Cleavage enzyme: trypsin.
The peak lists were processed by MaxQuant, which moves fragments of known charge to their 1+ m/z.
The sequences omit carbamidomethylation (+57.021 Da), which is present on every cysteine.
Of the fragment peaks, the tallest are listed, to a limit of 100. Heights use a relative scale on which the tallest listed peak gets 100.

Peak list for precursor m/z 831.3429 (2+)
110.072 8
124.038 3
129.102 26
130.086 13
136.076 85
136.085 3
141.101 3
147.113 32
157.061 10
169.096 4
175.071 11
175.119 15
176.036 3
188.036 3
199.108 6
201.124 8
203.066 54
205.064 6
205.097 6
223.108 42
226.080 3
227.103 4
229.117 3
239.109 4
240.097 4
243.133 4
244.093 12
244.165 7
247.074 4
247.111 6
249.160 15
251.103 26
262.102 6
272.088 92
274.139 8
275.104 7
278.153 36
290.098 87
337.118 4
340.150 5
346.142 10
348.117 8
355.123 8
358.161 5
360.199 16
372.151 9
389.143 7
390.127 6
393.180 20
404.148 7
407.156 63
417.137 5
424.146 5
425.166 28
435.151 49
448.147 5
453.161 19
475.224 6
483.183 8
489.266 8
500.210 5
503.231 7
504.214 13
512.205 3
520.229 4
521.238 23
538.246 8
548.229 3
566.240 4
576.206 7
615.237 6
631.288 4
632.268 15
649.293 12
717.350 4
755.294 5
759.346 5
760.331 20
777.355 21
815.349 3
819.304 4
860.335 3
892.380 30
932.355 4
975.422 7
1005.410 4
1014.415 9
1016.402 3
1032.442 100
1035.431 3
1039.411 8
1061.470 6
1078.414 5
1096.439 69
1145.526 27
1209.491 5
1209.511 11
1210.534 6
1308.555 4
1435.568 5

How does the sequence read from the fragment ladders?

The precursor at m/z 831.3429 with charge 2+ has a neutral mass of 1660.671 Da.

For the y series, read from the C-terminus and start from water plus a proton (19.018):
y1 147.113: +128.095 = K
y2 278.153: +131.040 = M
y3 393.180: +115.027 = D
y4 521.238: +128.058 = Q
y5 649.293: +128.055 = Q
y6 777.355: +128.062 = Q
y7 892.380: +115.025 = D
y8 1039.411: +147.031 = M(+15.99)
y9 1096.439: +57.028 = G
Difference between MH+ and the last y ion: 565.24 = a gap (residues unknown)

From a start of one proton (1.007), the b ions read from the N-terminal end:
b2 203.066: +202.059 = a gap that may be A + M, or D + S (this step gives no order)
b3 290.098: +87.032 = S
b4 453.161: +163.063 = Y
b5 566.240: +113.079 = L/I

Result: <gap 202.059>SYLGM[+15.9949]DQQQDMK, incomplete where a mass is shown. Any L could be I.

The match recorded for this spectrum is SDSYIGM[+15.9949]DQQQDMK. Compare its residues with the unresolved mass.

202.059 Da is SD, whose residues add up to 202.059.
Its calculated mass is 1660.671 Da, and the precursor gives 1660.671.

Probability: 99%
Marked peaks: y9-CH4SO (1032.442); b3-H2O (272.088); b3 (290.098); imm(Y) (136.076); y9 (1096.439); b2 (203.066); b4-H2O (435.151); int(SY-CO) (223.108); y2 (278.153); y1 (147.113); y7 (892.380); a4 (425.166); y10-CH4SO (1145.526); y1-H2O (129.102); int(SY) (251.103); y4 (521.238); y6 (777.355); y3 (393.180); y6-NH3 (760.331); b4 (453.161); y5-NH3 (632.268); y1-NH3 (130.086); y4-NH3 (504.214); int(DQ) (244.093); y5 (649.293); a2 (175.071); int(DQQ) (372.151); a5 (538.246); y8 (1039.411); y4-H2O (503.231); y8-CH4SO (975.422); int(GM[+15.9949]) (205.064); a3 (262.102); y6-H2O (759.346); int(DQQQ) (500.210); int(GM[+15.9949]DQ) (448.147); int(DM) (247.074); y5-H2O (631.288); b5 (566.240); b5-H2O (548.229)